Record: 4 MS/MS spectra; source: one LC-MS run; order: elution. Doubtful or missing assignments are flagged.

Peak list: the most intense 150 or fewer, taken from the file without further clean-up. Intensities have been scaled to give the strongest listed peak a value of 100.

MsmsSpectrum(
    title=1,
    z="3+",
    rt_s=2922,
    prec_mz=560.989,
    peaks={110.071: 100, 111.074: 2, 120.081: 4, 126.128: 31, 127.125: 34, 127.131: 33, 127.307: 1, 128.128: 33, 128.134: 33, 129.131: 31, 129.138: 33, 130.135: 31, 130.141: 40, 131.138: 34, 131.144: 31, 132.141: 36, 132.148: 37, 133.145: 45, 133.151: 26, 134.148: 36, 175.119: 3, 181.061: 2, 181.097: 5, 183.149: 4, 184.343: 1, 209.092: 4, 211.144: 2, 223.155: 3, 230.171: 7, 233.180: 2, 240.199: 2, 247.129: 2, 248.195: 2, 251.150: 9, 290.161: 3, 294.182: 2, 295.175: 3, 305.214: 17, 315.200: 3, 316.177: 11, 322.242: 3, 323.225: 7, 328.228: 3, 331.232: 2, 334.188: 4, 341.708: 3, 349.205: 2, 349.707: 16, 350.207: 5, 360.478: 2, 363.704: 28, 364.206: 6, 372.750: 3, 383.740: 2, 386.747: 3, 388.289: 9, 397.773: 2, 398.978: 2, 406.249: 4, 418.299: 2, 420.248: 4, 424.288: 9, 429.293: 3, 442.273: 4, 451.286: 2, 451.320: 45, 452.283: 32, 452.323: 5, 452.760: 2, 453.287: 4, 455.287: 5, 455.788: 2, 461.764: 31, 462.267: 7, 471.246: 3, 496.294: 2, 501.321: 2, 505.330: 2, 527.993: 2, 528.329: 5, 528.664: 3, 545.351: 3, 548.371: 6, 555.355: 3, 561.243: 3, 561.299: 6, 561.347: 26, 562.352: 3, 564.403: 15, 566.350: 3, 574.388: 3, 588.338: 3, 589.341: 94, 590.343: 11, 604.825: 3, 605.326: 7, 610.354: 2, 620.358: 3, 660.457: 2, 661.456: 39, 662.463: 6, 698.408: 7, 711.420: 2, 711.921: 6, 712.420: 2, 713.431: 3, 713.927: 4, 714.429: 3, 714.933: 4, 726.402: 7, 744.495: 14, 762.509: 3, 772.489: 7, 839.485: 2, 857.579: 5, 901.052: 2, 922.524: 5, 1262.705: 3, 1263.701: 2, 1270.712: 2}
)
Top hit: (+304.21)-FHHLT(+79.97)PLK(+304.21), 99%
Fragment assignments: 451.32: y1+, 564.40: y2+, 661.46: y3+, 331.23: y3++, 452.28: b1+, 589.34: b2+, 295.18: b2++, 726.40: b3+, 363.70: b3++, 839.49: b4+, 420.25: b4++, 744.50: y4-H3PO4+, 372.75: y4-H3PO4++, 857.58: y5-H3PO4+, 429.29: y5-H3PO4++, 566.35: y7-H3PO4++, 922.52: b5-H3PO4+, 461.76: b5-H3PO4++, 424.29: a1+, 698.41: a3+, 528.33: prec-H3PO4+++, 183.15: int. PL-CO, 211.14: int. PL, 223.16: int. HL-CO, 251.15: int. HL, 110.07: immonium H, 120.08: immonium F, 305.21: whole tag, 126.13: tag reporter, 127.13: tag reporter, 127.13: tag reporter, 128.13: tag reporter, 128.13: tag reporter, 129.13: tag reporter, 129.14: tag reporter, 130.14: tag reporter, 130.14: tag reporter, 131.14: tag reporter, 131.14: tag reporter, 132.14: tag reporter, 132.15: tag reporter, 133.15: tag reporter, 133.15: tag reporter, 134.15: tag reporter, 111.07: immonium H isotope, 364.21: b3++ isotope, 452.32: y1+ isotope, 453.29: b1+ isotope, 462.27: b5-H3PO4++ isotope, 528.66: prec-H3PO4+++ isotope, 590.34: b2+ isotope, 662.46: y3+ isotope

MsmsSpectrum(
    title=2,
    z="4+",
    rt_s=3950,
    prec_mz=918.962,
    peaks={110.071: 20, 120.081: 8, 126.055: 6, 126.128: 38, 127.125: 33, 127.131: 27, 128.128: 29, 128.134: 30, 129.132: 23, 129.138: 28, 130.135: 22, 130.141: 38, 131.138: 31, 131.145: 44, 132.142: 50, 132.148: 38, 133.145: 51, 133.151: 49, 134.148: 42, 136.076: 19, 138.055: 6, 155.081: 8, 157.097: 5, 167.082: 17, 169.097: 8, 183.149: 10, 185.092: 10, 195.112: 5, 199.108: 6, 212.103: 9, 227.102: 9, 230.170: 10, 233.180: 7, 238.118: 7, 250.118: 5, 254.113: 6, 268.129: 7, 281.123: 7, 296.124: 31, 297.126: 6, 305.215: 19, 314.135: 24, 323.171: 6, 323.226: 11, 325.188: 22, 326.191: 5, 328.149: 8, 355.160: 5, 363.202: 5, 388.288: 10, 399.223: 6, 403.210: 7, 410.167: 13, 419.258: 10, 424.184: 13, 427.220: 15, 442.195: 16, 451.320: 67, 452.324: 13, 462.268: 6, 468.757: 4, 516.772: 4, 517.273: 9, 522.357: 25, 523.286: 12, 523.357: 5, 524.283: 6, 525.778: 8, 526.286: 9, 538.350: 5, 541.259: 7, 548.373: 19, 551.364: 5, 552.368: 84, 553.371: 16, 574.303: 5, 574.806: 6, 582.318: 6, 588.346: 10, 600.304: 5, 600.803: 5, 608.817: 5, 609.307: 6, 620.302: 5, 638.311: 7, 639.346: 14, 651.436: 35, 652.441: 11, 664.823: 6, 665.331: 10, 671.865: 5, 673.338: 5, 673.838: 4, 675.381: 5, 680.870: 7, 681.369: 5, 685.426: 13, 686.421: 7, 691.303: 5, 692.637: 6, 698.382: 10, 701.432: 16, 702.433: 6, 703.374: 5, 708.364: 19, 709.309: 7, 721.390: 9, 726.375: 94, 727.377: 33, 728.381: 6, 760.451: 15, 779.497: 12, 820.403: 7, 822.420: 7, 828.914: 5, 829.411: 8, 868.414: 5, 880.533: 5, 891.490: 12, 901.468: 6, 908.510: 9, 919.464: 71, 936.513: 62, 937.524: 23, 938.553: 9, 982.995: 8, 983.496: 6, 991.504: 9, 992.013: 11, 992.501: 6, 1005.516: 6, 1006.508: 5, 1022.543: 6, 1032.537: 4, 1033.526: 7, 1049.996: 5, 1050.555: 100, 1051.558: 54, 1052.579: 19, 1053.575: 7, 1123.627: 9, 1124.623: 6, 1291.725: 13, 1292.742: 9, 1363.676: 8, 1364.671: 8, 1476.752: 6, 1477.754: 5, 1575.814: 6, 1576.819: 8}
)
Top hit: (+304.21)-NYGSPINPSEIVPETNPTS(+79.97)PAADGTQVTK(+304.21), 95%
Fragment assignments: 451.32: y1+, 552.37: y2+, 651.44: y3+, 779.50: y4+, 1123.63: y8+, 1291.73: y10+, 828.91: y13++, 419.26: b1+, 582.32: b2+, 639.35: b3+, 726.38: b4+, 936.51: b6+, 1050.56: b7+, 1363.68: b10+, 1476.75: b11+, 680.87: y11-H3PO4++, 820.40: y13-NH3++, 708.36: b4-H2O+, 1032.54: b7-H2O+, 1033.53: b7-NH3+, 698.38: a4+, 157.10: int. SP-CO, 167.08: int. SP-H2O, 169.10: int. PA, 185.09: int. SP, 199.11: int. PT, 212.10: int. NP, 227.10: int. PE, 296.12: int. PSE-H2O, 314.14: int. PSE, 325.19: int. PIN, 328.15: int. PET, 355.16: int. PAAD, 427.22: int. PSEI, 442.20: int. PETN, 526.29: int. PSEIV, 638.31: int. PINPSE, 136.08: immonium Y, 305.22: whole tag, 126.13: tag reporter, 127.13: tag reporter, 127.13: tag reporter, 128.13: tag reporter, 128.13: tag reporter, 129.13: tag reporter, 129.14: tag reporter, 130.14: tag reporter, 130.14: tag reporter, 131.14: tag reporter, 131.15: tag reporter, 132.14: tag reporter, 132.15: tag reporter, 133.15: tag reporter, 133.15: tag reporter, 134.15: tag reporter, 297.13: int. PSE-H2O isotope, 326.19: int. PIN isotope, 452.32: y1+ isotope, 553.37: y2+ isotope, 652.44: y3+ isotope, 681.37: y11-H3PO4++ isotope, 727.38: b4+ isotope, 728.38: b4+ 2nd isotope, 829.41: y13++ isotope, 937.52: b6+ isotope, 1051.56: b7+ isotope, 1124.62: y8+ isotope, 1364.67: b10+ isotope, 1477.75: b11+ isotope

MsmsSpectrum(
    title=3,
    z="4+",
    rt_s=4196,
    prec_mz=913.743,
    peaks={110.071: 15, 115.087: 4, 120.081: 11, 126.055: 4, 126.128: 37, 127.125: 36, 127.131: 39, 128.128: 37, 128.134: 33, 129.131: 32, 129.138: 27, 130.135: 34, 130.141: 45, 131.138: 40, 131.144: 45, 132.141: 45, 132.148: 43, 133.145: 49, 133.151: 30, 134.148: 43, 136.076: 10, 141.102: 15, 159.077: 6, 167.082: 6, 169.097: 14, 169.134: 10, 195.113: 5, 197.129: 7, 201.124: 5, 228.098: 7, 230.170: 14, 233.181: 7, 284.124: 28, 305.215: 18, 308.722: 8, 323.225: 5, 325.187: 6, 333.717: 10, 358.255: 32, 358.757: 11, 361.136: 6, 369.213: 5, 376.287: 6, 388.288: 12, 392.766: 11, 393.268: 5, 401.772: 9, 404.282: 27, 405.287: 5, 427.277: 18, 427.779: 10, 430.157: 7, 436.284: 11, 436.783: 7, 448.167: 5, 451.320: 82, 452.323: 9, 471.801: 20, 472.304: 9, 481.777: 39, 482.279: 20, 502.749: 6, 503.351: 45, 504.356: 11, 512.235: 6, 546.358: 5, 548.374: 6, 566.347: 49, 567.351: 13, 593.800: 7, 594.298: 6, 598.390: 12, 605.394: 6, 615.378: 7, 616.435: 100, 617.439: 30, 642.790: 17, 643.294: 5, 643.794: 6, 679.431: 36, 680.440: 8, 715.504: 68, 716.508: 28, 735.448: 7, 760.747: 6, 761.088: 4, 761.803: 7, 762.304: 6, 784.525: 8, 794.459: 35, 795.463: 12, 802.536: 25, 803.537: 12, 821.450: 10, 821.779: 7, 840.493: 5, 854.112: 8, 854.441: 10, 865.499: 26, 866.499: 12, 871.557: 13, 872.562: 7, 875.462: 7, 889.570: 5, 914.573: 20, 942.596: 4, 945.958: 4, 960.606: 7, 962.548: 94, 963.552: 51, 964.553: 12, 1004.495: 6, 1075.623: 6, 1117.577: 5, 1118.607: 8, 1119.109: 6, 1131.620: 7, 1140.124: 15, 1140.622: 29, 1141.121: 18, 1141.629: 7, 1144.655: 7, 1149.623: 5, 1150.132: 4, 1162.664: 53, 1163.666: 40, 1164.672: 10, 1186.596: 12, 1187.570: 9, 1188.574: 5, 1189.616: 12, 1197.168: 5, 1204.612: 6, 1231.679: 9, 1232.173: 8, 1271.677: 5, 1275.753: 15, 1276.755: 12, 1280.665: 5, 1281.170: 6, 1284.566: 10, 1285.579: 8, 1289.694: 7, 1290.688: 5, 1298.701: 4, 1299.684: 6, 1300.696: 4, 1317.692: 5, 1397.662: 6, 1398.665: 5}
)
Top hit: (+304.21)-VVLVSSASDIPVQSHRTSEIS(+79.97)IPADLDK(+304.21), 70% / (+304.21)-VVLVSSAS(+79.97)DIPVQSHRTSEISIPADLDK(+304.21), 15%
The doubt is over which residue is modified.
Fragment assignments (first sequence): 451.32: y1+, 566.35: y2+, 679.43: y3+, 794.46: y4+, 865.50: y5+, 962.55: y6+, 481.78: y6++, 1075.62: y7+, 404.28: b1+, 503.35: b2+, 616.44: b3+, 715.50: b4+, 802.54: b5+, 889.57: b6+, 960.61: b7+, 1162.66: b9+, 1275.75: b10+, 784.53: b5-H2O+, 871.56: b6-H2O+, 942.60: b7-H2O+, 1144.66: b9-H2O+, 1140.12: b19-H2O++, 1140.62: b19-NH3++, 376.29: a1+, 141.10: int. PA-CO, 159.08: int. SA, 169.10: int. PA, 169.13: int. PV-CO, 197.13: int. PV, 284.12: int. PAD, 325.19: int. PVQ, 361.14: int. SASD, 512.24: int. PADLD, 110.07: immonium H, 305.22: whole tag, 126.13: tag reporter, 127.13: tag reporter, 127.13: tag reporter, 128.13: tag reporter, 128.13: tag reporter, 129.13: tag reporter, 129.14: tag reporter, 130.14: tag reporter, 130.14: tag reporter, 131.14: tag reporter, 131.14: tag reporter, 132.14: tag reporter, 132.15: tag reporter, 133.15: tag reporter, 133.15: tag reporter, 134.15: tag reporter, 405.29: b1+ isotope, 452.32: y1+ isotope, 482.28: y6++ isotope, 504.36: b2+ isotope, 567.35: y2+ isotope, 617.44: b3+ isotope, 680.44: y3+ isotope, 716.51: b4+ isotope, 795.46: y4+ isotope, 803.54: b5+ isotope, 866.50: y5+ isotope, 872.56: b6-H2O+ isotope, 963.55: y6+ isotope, 964.55: y6+ 2nd isotope, 1141.12: b19-NH3++ isotope, 1141.63: b19-NH3++ 2nd isotope, 1163.67: b9+ isotope, 1164.67: b9+ 2nd isotope, 1276.76: b10+ isotope

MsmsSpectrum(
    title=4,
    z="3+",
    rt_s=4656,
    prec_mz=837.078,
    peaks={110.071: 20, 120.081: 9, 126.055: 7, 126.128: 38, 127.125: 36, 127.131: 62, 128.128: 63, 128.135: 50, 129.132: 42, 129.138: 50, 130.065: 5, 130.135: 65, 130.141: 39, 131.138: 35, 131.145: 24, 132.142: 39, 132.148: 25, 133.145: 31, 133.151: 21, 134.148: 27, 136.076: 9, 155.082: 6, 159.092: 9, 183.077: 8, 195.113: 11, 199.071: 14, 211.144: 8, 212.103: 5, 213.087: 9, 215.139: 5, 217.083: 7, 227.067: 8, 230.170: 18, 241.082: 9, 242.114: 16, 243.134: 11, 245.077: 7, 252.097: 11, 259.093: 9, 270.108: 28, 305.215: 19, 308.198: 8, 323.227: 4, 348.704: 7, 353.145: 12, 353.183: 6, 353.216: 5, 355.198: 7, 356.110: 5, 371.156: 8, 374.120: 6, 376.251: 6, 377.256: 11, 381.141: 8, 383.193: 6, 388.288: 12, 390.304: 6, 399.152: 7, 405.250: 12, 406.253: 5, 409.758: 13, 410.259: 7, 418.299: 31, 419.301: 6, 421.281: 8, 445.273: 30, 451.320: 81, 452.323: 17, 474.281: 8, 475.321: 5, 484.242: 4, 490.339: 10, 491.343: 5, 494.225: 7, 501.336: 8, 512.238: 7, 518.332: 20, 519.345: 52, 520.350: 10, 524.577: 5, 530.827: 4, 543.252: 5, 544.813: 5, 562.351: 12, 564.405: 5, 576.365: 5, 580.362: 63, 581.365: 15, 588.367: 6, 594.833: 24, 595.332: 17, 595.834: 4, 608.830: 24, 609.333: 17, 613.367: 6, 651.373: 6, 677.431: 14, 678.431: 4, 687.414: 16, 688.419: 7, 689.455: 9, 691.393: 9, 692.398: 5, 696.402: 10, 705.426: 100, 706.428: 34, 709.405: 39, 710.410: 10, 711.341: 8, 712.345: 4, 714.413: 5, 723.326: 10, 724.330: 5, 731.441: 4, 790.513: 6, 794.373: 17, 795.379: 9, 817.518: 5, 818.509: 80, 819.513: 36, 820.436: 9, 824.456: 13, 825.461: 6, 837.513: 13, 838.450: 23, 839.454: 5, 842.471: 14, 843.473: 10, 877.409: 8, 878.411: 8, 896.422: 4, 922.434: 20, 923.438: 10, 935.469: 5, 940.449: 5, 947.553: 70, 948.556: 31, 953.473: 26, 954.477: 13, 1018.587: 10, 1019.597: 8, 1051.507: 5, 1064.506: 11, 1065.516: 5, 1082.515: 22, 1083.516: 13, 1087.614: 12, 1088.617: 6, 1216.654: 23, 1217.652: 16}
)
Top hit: (+304.21)-LTWLEAS(+79.97)EIEDEEEK(+304.21), 99%
Fragment assignments: 451.32: y1+, 580.36: y2+, 709.41: y3+, 953.47: y5+, 1082.52: y6+, 418.30: b1+, 519.35: b2+, 705.43: b3+, 818.51: b4+, 947.55: b5+, 1018.59: b6+, 562.35: y2-H2O+, 691.39: y3-H2O+, 820.44: y4-H2O+, 935.47: y5-H2O+, 1064.51: y6-H2O+, 501.34: b2-H2O+, 687.41: b3-H2O+, 1087.61: b7-H3PO4+, 1216.65: b8-H3PO4+, 390.30: a1+, 677.43: a3+, 790.51: a4+, 215.14: int. LE-CO, 217.08: int. ED-CO, 227.07: int. ED-H2O, 241.08: int. EE-H2O, 243.13: int. LE, 245.08: int. ED, 259.09: int. EE, 356.11: int. EDE-H2O, 374.12: int. EDE, 159.09: immonium W, 305.22: whole tag, 126.13: tag reporter, 127.13: tag reporter, 127.13: tag reporter, 128.13: tag reporter, 128.14: tag reporter, 129.13: tag reporter, 129.14: tag reporter, 130.14: tag reporter, 130.14: tag reporter, 131.14: tag reporter, 131.15: tag reporter, 132.14: tag reporter, 132.15: tag reporter, 133.15: tag reporter, 133.15: tag reporter, 134.15: tag reporter, 419.30: b1+ isotope, 452.32: y1+ isotope, 520.35: b2+ isotope, 581.37: y2+ isotope, 678.43: a3+ isotope, 688.42: b3-H2O+ isotope, 692.40: y3-H2O+ isotope, 706.43: b3+ isotope, 710.41: y3+ isotope, 819.51: b4+ isotope, 948.56: b5+ isotope, 954.48: y5+ isotope, 1019.60: b6+ isotope, 1065.52: y6-H2O+ isotope, 1083.52: y6+ isotope, 1088.62: b7-H3PO4+ isotope, 1217.65: b8-H3PO4+ isotope

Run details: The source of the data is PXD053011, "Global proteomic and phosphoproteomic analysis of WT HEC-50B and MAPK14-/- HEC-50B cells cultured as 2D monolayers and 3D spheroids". organism=Homo sapiens. Recorded for this sample: strain: HEC-50B; material: cells; time: 12 days culture; extract: phosphopeptides (Fe-NTA enrichment); mixed conditions: wild type and MAPK14 knockout, 2D monolayer and 3D spheroid; fraction: 2. Enzyme used for proteolysis: trypsin. Instrument and fragmentation method: Orbitrap Exploris 480, HCD.